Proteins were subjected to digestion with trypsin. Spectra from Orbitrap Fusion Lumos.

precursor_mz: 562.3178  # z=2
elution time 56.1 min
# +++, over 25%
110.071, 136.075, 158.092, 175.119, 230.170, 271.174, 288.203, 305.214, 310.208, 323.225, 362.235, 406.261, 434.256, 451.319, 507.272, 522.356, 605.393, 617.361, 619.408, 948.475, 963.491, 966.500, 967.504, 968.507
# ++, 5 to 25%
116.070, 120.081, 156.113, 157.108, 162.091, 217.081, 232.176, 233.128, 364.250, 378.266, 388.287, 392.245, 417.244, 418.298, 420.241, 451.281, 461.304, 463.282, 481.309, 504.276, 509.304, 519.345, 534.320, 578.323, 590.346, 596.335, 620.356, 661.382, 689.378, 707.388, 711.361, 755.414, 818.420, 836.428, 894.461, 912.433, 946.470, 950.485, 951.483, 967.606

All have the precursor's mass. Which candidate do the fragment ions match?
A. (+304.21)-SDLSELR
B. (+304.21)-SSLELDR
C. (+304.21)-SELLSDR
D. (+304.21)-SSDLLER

A
Match counts for b and y ions: 10 for A, 2 for B, 2 for C and 4 for D.

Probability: 0.90
Other contenders: (+304.21)-SDISELR, 0.05
Fragment matches, assuming the first: 175.119 -> y1, 288.203 -> y2, 617.361 -> y5, 305.214 -> tag ion, 507.272 -> b2, 158.092 -> y1-NH3, 271.174 -> y2-NH3, 707.388 -> b4, 836.428 -> b5, 620.356 -> b3, 392.245 -> b1, 689.378 -> b4-H2O, 504.276 -> y4, 364.250 -> a1, 157.108 -> y1-H2O, 818.420 -> b5-H2O, 417.244 -> y3